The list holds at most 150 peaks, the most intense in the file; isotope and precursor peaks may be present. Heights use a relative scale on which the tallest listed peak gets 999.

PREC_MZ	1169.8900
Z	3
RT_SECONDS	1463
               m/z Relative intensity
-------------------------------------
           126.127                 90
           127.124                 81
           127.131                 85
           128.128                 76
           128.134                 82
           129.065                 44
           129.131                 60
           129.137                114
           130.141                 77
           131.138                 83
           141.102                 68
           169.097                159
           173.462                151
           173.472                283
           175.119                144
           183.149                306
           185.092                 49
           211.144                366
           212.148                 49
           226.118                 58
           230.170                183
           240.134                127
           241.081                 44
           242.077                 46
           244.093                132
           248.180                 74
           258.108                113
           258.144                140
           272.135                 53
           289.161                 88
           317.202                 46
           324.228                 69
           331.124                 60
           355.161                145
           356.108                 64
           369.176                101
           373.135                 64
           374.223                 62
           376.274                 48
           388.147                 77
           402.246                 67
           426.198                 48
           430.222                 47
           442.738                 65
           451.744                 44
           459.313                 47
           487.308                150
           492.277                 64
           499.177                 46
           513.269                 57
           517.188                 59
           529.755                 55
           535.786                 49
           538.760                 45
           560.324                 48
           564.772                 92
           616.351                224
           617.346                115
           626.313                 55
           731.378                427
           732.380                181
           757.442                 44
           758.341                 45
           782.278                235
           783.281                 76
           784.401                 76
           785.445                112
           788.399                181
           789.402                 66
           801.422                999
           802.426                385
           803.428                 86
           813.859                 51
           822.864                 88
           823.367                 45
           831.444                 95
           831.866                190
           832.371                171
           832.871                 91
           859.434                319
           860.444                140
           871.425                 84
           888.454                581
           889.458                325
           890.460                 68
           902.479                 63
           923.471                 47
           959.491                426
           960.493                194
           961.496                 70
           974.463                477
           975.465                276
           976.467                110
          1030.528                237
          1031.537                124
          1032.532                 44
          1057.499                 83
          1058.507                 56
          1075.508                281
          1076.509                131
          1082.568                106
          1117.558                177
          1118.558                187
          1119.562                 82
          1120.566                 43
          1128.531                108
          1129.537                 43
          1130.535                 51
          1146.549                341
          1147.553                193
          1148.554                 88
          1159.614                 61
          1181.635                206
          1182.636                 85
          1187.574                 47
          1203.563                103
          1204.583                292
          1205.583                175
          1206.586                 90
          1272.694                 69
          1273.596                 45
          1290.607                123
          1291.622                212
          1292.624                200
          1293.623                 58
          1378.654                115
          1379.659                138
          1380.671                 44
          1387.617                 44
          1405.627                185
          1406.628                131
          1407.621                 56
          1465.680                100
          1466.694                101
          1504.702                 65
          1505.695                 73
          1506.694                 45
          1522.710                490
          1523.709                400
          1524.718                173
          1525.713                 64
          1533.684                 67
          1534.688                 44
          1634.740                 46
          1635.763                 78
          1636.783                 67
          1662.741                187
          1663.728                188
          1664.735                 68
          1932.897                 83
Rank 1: [+229.1629]-SGIEDGADTAGSDQEPLIGSSSSSAASPSSQLNR
Confidence: 0.99
Molecular formula: C138[13C]4H232N41[15N]O61
Theoretical neutral mass: 3506.6448 Da
Precursor error: +1.0 ppm
Matched intensity: 79%
Backbone bonds with an ion: 28 of 33
Protein's organism: Chaetomium thermophilum
Order not fixed by the main ion series: P16-I18, P28-Q31
Fragment matches: 801.422 -> y7; 888.454 -> y8; 1522.710 -> y16; 974.463 -> b8; 731.378 -> b5; 959.491 -> y9; 1523.709 -> y16 iso1; 802.426 -> y7 iso1; 211.144 -> int. PL; 1146.549 -> b10; 889.458 -> y8 iso1; 859.434 -> b7; 183.149 -> int. PL-CO; 1204.583 -> y12; 1075.508 -> b9; 975.465 -> b8 iso1; 1030.528 -> y10; 616.351 -> b4; 1291.622 -> y13; 1292.624 -> y13 iso1; 960.493 -> y9 iso1; 1147.553 -> b10 iso1; 1662.741 -> b15; 1118.558 -> a10; 1405.627 -> b13; 230.170 -> tag ion; 788.399 -> b6; 732.380 -> b5 iso1; 1117.558 -> y11; 1205.583 -> y12 iso1; 1524.718 -> y16 iso2; 487.308 -> b3; 355.161 -> int. QEP; 175.119 -> y1; 258.144 -> int. IGS; 860.444 -> b7 iso1; 1379.659 -> y14 iso1; 244.093 -> int. DQ; 1406.628 -> b13 iso1; 1076.509 -> b9 iso1; 240.134 -> int. IGS-H2O; 1031.537 -> y10 iso1; 1290.607 -> b12; 1378.654 -> y14; 129.137 -> reporter; 258.108 -> int. QE; 976.467 -> b8 iso2; 1128.531 -> b10-H2O; 1203.563 -> b11; 1466.694 -> y15 iso1; 1465.680 -> y15; 831.444 -> a7; 1206.586 -> y12 iso2; 126.127 -> reporter; 1148.554 -> b10 iso2; 289.161 -> y2; 803.428 -> y7 iso2; 127.131 -> reporter; 871.425 -> y8-NH3; 131.138 -> reporter; 1057.499 -> b9-H2O; 1119.562 -> a10 iso1; 128.134 -> reporter; 127.124 -> reporter; 130.141 -> reporter; 388.147 -> int. GSDQ; 128.128 -> reporter; 784.401 -> y7-NH3; 1505.695 -> y16-NH3; 961.496 -> y9 iso2; 324.228 -> int. PLI; 890.460 -> y8 iso2; 1533.684 -> b14; 402.246 -> y3; 789.402 -> b6 iso1; 1504.702 -> y16-H2O; 373.135 -> int. DQE; 1525.713 -> y16 iso3; 374.223 -> b2; 331.124 -> int. SDQ; 129.131 -> reporter; 1293.623 -> y13 iso2; 513.269 -> int. PSSQL; 1407.621 -> b13 iso2; 1058.507 -> b9-H2O iso1; 272.135 -> y2-NH3; 1130.535 -> b10-H2O iso2; 185.092 -> int. SP; 212.148 -> int. PL iso1; 1187.574 -> y12-NH3; 459.313 -> a3; 923.471 -> y19^2+; 1634.740 -> a15; 317.202 -> b1; 1506.694 -> y16-NH3 iso1; 1032.532 -> y10 iso2; 1380.671 -> y14 iso2; 1387.617 -> b13-H2O; 129.065 -> int. GA; 1534.688 -> b14 iso1; 1120.566 -> a10 iso2; 1129.537 -> b10-H2O iso1

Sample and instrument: The sample was taken from Thermochaetoides thermophila. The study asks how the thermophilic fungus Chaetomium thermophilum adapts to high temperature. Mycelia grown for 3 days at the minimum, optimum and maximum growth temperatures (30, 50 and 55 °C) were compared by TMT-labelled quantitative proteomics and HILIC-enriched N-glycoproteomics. Digestion enzyme: trypsin. Recorded with HCD fragmentation (instrument: Q Exactive Plus).